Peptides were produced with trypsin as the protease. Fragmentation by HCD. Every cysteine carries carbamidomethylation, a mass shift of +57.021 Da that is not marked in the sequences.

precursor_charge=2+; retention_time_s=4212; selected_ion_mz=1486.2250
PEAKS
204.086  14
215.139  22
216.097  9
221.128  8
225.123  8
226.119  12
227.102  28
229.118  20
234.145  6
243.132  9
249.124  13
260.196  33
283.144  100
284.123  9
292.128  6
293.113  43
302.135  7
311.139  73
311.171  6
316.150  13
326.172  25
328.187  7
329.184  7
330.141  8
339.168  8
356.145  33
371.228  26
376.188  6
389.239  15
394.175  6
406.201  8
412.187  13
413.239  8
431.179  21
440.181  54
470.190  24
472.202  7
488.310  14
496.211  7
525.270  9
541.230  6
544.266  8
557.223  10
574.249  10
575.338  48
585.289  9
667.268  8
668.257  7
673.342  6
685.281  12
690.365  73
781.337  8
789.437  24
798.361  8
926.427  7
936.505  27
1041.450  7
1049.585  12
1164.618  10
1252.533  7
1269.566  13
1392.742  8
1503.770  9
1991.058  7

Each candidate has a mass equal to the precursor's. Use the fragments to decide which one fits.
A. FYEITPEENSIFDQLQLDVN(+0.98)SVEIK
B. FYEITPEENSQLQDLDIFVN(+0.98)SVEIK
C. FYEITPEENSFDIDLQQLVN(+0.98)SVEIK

Answer: B
Totals of matched b and y ions: 8 for A, 11 for B and 8 for C.

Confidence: 0.99
Marked peaks:
  283.144 a2
  690.365 y6
  311.139 b2
  440.181 b3
  575.338 y5
  293.113 int(YE)
  260.196 y2
  356.145 int(PEE)
  227.102 int(PE)
  936.505 y8
  371.228 y3-18
  470.190 int(PEEN)
  789.437 y7
  215.139 int(IT)
  431.179 int(N(+0.98)SVE)
  229.118 int(DL)
  389.239 y3
  488.310 y4
  412.187 a3
  316.150 int(SVE)
  1049.585 y9
  685.281 int(PEENSQ)
  557.223 int(PEENS)
  1164.618 y10
  284.123 int(VN(+0.98)S-18)
  1503.770 y13-17
  216.097 int(SQ)
  243.132 int(EI)
  225.123 int(EI-18)
  330.141 int(NSQ)
  472.202 int(QDLD)
  329.184 int(SQL)
  302.135 int(VN(+0.98)S)
  673.342 y6-17
  311.171 int(SQL-18)
  376.188 int(DIF)